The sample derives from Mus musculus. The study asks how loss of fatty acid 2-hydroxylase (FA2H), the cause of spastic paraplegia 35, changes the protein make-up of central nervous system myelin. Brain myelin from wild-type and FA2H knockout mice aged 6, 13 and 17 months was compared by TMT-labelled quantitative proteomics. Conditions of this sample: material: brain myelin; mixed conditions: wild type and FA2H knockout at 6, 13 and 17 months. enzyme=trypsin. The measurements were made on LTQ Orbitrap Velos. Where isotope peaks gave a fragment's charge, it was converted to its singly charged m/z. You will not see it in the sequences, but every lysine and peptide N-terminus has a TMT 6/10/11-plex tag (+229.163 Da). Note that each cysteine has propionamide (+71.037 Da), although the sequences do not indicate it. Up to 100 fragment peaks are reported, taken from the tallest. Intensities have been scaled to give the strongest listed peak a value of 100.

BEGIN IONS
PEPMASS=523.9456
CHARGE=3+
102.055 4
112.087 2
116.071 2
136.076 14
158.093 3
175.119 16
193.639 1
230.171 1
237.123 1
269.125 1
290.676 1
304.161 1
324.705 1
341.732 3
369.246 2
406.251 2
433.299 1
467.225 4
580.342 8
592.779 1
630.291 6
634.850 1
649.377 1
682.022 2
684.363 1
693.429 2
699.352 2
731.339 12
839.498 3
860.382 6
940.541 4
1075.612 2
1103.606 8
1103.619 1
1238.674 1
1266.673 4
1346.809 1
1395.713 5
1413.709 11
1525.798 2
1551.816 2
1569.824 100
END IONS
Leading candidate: RPNLETYYER [firm, 99%]
Modifications: only the fixed ones | Chemical formula: C67[13C]4H109N18[15N]O21 | Monoisotopic mass: 1568.8150 Da | Precursor mass error: -0.0 ppm | Matched intensity: 84% | Backbone bonds with an ion: 7 of 9 | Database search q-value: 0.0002 | Species: Mus musculus
Peak assignments: prec+ (1569.824), y1+ (175.119), immonium Y (136.076), y5+ (731.339), b3-NH3+ (580.342), b7+ (1103.606), y4+ (630.291), y6+ (860.382), b9+ (1395.713), b6+ (940.541), immonium E (102.055), b8+ (1266.673), y3+ (467.225), y1-NH3+ (158.093), b5+ (839.498), a7+ (1075.612), b4-NH3+ (693.429), immonium R-NH3 (112.087), b1++ (193.639), y9++ (592.779), tag ion (230.171), y2+ (304.161), b3-NH3++ (290.676), a8+ (1238.674)